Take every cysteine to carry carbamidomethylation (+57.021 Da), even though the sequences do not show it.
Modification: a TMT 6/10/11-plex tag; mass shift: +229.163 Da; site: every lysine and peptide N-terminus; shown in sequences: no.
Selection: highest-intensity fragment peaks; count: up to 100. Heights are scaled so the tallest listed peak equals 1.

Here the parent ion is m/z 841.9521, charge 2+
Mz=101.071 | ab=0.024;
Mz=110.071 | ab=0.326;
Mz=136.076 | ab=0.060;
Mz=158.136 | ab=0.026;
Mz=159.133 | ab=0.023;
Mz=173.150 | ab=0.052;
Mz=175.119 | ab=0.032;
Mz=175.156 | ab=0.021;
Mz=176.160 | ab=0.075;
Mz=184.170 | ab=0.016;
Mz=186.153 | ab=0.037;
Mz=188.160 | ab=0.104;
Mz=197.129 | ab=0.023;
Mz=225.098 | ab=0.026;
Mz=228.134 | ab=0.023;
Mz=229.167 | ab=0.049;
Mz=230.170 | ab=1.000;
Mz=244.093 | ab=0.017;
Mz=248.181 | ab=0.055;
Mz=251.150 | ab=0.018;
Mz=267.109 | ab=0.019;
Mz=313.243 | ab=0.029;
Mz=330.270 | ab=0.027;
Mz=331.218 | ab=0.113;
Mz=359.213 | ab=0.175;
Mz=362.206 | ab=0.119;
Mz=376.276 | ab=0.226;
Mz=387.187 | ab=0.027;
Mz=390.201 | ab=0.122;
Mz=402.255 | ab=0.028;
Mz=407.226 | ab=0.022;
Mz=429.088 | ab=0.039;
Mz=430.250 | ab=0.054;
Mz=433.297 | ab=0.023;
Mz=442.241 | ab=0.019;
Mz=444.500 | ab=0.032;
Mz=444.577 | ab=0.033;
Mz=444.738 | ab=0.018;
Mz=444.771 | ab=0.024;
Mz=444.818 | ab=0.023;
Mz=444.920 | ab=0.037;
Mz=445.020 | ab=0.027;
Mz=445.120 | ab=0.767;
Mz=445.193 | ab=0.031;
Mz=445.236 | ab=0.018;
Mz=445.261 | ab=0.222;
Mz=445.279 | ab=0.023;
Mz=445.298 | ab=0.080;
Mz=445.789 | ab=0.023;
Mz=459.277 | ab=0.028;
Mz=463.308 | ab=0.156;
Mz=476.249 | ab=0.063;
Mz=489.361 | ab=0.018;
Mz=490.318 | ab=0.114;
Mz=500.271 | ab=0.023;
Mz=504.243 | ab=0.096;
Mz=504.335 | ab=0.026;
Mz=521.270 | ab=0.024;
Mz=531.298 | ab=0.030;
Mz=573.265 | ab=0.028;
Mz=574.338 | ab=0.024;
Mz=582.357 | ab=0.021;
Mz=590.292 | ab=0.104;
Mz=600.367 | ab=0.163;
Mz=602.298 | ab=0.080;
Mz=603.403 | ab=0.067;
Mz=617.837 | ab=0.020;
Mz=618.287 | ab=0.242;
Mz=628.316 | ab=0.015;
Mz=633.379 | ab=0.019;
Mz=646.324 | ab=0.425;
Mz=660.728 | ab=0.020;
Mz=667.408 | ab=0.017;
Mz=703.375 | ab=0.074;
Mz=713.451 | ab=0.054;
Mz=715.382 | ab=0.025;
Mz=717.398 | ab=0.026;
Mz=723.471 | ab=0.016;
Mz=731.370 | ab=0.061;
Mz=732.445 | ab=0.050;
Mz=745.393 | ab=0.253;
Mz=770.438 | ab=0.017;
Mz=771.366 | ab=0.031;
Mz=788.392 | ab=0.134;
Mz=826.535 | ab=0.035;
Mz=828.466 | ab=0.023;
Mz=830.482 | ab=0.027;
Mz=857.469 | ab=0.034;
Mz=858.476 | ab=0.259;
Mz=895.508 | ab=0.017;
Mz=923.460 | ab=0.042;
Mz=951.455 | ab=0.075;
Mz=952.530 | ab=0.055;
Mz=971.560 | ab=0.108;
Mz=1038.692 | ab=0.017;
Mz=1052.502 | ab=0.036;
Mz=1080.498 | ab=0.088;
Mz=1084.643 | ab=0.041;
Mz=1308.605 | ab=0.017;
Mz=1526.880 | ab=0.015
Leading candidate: CNNLGYEINK - secure, 99%
Mods: only the fixed ones
Molecular formula: C67[13C]8H121N17[15N]2O22S
Calculated monoisotopic mass: 1681.8863 Da
Precursor error: +2.0 ppm
Cleavages seen: 9 of 9
Protein: Lipoprotein lipase (LPL, P06858)
Measured neutral mass: 1681.890 Da
Residues the ladder does not order: none
What each peak is: 376.28 -> y1 | 490.32 -> y2 | 603.40 -> y3 | 732.45 -> y4 | 895.51 -> y5 | 952.53 -> y6 | 390.20 -> b1 | 504.24 -> b2 | 618.29 -> b3 | 731.37 -> b4 | 788.39 -> b5 | 951.46 -> b6 | 1080.50 -> b7 | 771.37 -> b5-NH3 | 362.21 -> a1 | 476.25 -> a2 | 590.29 -> a3 | 703.38 -> a4 | 923.46 -> a6 | 1052.50 -> a7 | 136.08 -> imm. Y | 230.17 -> cleaved tag

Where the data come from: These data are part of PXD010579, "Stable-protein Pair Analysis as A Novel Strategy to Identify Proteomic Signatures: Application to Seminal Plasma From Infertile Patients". The origin of the sample is Homo sapiens. Conditions of this sample: material: seminal plasma. Digestion was done with trypsin. Instrument: LTQ Orbitrap Velos (fragmentation by HCD).